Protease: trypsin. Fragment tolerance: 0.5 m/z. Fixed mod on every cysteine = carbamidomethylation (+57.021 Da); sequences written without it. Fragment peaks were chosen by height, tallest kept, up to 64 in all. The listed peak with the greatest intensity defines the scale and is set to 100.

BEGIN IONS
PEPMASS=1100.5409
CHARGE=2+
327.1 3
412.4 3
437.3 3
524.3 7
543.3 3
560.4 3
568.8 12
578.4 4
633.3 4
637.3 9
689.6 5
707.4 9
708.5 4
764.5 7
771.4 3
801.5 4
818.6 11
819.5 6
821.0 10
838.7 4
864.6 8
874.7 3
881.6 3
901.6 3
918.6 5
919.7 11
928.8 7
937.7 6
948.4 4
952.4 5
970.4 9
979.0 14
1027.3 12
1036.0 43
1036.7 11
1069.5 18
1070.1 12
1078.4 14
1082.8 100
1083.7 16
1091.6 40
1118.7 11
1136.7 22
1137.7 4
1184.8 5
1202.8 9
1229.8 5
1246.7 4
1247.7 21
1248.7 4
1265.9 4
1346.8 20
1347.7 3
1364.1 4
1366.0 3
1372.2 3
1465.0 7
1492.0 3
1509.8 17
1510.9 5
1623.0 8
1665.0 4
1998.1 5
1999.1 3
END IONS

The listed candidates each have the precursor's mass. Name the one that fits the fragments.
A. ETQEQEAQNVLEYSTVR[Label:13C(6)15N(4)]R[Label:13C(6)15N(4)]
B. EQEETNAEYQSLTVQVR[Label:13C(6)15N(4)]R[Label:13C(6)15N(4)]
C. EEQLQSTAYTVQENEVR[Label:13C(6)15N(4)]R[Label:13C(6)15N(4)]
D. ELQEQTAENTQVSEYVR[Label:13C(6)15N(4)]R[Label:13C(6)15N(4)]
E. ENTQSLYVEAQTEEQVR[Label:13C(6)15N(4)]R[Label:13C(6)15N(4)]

Answer E: ENTQSLYVEAQTEEQVR[Label:13C(6)15N(4)]R[Label:13C(6)15N(4)].

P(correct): 0.99
Fragment matches: 327.1 = b3-H2O, 543.3 = b5-NH3, 568.8 = y9++, 578.4 = y4, 633.3 = y10++, 689.6 = y5-H2O, 707.4 = y5, 708.5 = y5 isotope, 764.5 = y12++, 818.6 = b7-H2O or y6-H2O, 821.0 = y13++, 864.6 = y14++, 918.6 = b8-NH3, 919.7 = y15-H2O++ or y7-H2O, 928.8 = y15++, 937.7 = y7, 979.0 = y16++, 1027.3 = y17-H2O++, 1036.0 = y17++, 1091.6 = p-H2O++, 1118.7 = y9-H2O or b10-NH3, 1136.7 = y9, 1137.7 = y9 isotope, 1246.7 = b11-NH3, 1247.7 = y10-H2O, 1265.9 = y10, 1346.8 = b12-H2O or y11-H2O, 1509.8 = y12-H2O, 1623.0 = b14 or y13-H2O, 1998.1 = b17-H2O